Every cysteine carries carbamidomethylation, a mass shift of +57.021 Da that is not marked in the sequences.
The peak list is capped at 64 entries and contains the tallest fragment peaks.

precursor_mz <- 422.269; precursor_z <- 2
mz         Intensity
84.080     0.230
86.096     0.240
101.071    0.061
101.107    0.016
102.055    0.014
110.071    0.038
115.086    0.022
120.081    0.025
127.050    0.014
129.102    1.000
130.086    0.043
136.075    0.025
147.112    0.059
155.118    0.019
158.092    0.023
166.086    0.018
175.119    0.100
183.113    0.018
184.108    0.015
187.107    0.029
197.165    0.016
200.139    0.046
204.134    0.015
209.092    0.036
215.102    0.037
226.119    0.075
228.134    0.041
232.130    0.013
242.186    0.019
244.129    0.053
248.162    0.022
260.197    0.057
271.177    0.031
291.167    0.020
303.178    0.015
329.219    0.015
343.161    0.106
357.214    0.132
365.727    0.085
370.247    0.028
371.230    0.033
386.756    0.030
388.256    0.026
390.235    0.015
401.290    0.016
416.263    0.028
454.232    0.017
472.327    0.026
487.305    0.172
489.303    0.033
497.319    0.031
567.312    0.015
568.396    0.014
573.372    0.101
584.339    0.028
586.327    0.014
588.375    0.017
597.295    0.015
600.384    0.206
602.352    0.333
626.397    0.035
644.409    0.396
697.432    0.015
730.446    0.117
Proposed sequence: LKDVQLK (99%)
Chemical formula: C38H70N10O11 | Measured neutral mass: 842.523 Da | Order taken from the database: none
Explained peaks:
- 129.10: y1-H2O
- 602.35: y5
- 86.10: L/I immonium
- 84.08: K-NH3 immonium
- 357.21: b3
- 730.45: y6
- 343.16: internal-DVQ
- 365.73: y6++
- 101.07: Q immonium
- 147.11: y1
- 260.20: y2
- 130.09: y1-NH3
- 371.23: y3-NH3
- 370.25: y3-H2O
- 584.34: b5
- 388.26: y3
- 242.19: b2
- 101.11: K immonium
- 567.31: b5-NH3
- 697.43: b6
- 329.22: a3

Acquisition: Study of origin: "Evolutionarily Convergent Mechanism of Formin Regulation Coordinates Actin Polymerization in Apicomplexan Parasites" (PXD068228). Derived from Toxoplasma gondii ME49. The digestion used trypsin. Recorded on Orbitrap Eclipse.